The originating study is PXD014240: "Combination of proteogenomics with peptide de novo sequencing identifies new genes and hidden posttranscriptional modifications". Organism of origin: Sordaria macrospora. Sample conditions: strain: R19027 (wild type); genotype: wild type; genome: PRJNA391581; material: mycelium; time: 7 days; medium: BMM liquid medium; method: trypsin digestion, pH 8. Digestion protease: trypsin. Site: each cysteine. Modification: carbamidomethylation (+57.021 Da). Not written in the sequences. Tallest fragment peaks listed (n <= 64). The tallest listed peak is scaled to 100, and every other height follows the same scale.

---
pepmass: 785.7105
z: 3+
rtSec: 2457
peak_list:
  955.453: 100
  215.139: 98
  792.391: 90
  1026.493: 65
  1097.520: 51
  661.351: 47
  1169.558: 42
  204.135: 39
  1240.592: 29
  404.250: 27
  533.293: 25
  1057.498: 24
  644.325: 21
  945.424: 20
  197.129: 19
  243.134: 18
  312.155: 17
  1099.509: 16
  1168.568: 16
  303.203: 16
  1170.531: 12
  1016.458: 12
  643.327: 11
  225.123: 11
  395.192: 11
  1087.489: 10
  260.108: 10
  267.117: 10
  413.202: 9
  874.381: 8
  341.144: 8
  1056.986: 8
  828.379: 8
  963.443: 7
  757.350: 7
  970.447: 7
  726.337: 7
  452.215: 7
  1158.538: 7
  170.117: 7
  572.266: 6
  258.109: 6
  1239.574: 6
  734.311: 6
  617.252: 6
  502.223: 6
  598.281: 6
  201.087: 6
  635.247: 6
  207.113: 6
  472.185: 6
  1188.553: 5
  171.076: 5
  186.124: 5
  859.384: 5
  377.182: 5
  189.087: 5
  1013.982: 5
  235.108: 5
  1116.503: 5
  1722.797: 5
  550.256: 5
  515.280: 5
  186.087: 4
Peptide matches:
1. EISTGQQDKEAAAAYMQETVGK 0.99
PTMs: none
Share of listed intensity explained: 73%
Bond coverage: 12 of 21
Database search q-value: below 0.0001
Protein match: xanthine dehydrogenase (SMACR_04084, A0A8S8ZLZ7)
Residues: 577-598
Protein's organism: Sordaria macrospora
Measured neutral mass: 2354.110 Da
Order not fixed by the main ion series: E1-I2, S3-D8, K9-A11, G21-K22
Peak assignments: ST-H2O internal at 171.076, GQ internal at 186.087, y2-H2O at 186.124, ST internal at 189.087, EA internal at 201.087, y2 at 204.135, AY-CO internal at 207.113, a2 at 215.139, b2-H2O at 225.123, AY internal at 235.108, b2 at 243.134, QE internal at 258.109, MQ internal at 260.108, y3 at 303.203, b3-H2O at 312.155, AAAY internal at 377.182, y4 at 404.250, b4-H2O at 413.202, y5-H2O at 515.280, y5 at 533.293, b6-H2O at 598.281, y6-NH3 at 644.325, y6 at 661.351, b7-H2O at 726.337, y7 at 792.391, b8 at 859.384, y8 at 955.453, b9-NH3 at 970.447, y9 at 1026.493, y20++ at 1056.986, y10 at 1097.520, y11 at 1168.568, b11-NH3 at 1170.531, b12-H2O at 1240.592, y16-NH3 at 1722.797